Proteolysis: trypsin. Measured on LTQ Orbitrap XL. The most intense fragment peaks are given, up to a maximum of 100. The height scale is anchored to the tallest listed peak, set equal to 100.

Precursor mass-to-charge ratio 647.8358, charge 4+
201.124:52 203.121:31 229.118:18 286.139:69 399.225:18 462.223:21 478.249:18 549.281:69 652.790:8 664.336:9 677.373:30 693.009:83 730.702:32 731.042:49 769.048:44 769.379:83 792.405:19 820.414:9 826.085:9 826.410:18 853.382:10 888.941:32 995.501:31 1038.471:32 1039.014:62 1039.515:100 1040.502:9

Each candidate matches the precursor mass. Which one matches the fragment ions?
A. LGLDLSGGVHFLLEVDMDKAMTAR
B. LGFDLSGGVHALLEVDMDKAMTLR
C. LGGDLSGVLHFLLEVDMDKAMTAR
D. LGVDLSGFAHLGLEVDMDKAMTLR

Answer: A
Matches among the b and y ions: 14 for A, 0 for B, 8 for C and 0 for D.

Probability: 99%
Peak identities: int. LS 201.124; int. LD 229.118; int. GLD 286.139; b_4 399.225; y_8^2 462.223; y_4 478.249; y_5 549.281; y_6 677.373; y_19^3 693.009; y_20^3 730.702; y_20^3 M+1 731.042; y_21^3 769.048; y_21^3 M+1 769.379; y_7 792.405; y_14^2 820.414; y_15^2 888.941; y_18^2 995.501; y_9 1038.471; y_19^2 1039.014; y_19^2 M+1 1039.515